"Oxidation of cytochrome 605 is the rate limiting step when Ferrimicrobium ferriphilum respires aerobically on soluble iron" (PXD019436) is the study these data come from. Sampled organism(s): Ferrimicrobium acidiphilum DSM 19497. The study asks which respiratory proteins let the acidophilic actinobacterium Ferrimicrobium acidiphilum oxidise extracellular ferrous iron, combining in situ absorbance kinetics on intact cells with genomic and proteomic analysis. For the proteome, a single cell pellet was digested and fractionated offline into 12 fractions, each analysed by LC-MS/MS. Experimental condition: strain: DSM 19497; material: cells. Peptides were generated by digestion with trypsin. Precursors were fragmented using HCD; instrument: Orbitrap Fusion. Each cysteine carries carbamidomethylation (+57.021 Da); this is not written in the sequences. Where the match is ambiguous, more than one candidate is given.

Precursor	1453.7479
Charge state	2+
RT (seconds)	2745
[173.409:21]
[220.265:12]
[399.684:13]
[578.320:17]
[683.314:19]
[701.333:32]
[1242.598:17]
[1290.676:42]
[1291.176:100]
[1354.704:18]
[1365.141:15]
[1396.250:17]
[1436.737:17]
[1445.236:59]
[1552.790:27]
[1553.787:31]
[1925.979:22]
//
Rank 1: PAGTPNYPALSTAIYTNINAALNGSTSVK, probability 0.60
Fragment annotation:
- y6, 578.320
- y15, 1552.790
- y25^2, 1290.676
- b7, 701.333
- b14, 1354.704
- y28-H2O^2, 1396.250
- b7-H2O, 683.314
- prec-NH3^2, 1445.236
- y25^2 iso1, 1291.176
- y15 iso1, 1553.787